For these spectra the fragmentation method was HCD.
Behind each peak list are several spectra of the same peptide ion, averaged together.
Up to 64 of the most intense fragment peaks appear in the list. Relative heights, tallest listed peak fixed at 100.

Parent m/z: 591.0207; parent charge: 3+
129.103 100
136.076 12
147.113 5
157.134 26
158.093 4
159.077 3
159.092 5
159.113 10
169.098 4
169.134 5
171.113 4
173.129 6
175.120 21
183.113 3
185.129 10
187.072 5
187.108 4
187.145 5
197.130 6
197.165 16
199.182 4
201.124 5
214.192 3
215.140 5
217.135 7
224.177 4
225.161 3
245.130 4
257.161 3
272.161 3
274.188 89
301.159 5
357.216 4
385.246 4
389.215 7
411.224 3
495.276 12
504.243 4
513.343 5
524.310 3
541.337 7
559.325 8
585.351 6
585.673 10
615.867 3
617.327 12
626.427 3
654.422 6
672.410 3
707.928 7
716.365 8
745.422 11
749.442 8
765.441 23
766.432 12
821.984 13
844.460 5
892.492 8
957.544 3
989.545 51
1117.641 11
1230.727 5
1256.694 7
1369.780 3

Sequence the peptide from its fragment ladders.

Precursor m/z 591.0207 at 3+ works out to 1770.040 Da neutral mass.

y ladder, read from the C-terminal end, beginning with water plus a proton (19.018):
y1 175.120: +156.102 = R
y2 274.188: +99.068 = V
y3 389.215: +115.027 = D
y4 504.243: +115.028 = D
y5 617.327: +113.084 = L/I
y6 745.422: +128.095 = K
y7 892.492: +147.070 = F
y8 989.545: +97.053 = P
y9 1117.641: +128.096 = K
y10 1230.727: +113.086 = L/I
End of the y ladder to MH+: 540.32 = residues left unassigned

b fragments, read from the N-terminus, starting with one proton (1.007):
b? 357.216: +356.209 = residues left unassigned
b? 541.337: +184.121 = perhaps A + L/I (order unknown)
b? 654.422: +113.085 = L/I

So far the sequence reads {356.209}{184.121}LKPFKLDDVR, with masses in place of the unread parts. Each L may be isoleucine.

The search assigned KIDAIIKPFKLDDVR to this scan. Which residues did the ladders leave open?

356.209 Da is KID, whose residues add up to 356.206.
184.121 Da is AI, whose residues add up to 184.121.
The peptide's calculated mass is 1770.040 Da.

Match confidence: 0.99
Annotated peaks:
* 274.188 = y2
* 989.545 = y8
* 157.134 = int AI-CO
* 765.441 = y13++
* 175.120 = y1
* 821.984 = y14++
* 495.276 = y8++
* 617.327 = y5
* 1117.641 = y9
* 745.422 = y6
* 185.129 = int AI
* 559.325 = y9++
* 716.365 = int PFKLDD
* 749.442 = b13++
* 892.492 = y7
* 541.337 = b5
* 389.215 = y3
* 217.135 = int PF-CO
* 707.928 = y12++
* 654.422 = b6
* 585.351 = prec-NH3+++
* 1230.727 = y10
* 513.343 = a5
* 187.072 = int DA
* 357.216 = b3
* 245.130 = int PF
* 504.243 = y4
* 224.177 = b2-H2O
* 158.093 = y1-NH3
* 626.427 = a6
* 214.192 = a2
* 615.867 = y10++
* 159.077 = int DA-CO
* 411.224 = b4-NH3
* 257.161 = y2-NH3
* 225.161 = b2-NH3
* 672.410 = y11++
* 524.310 = b5-NH3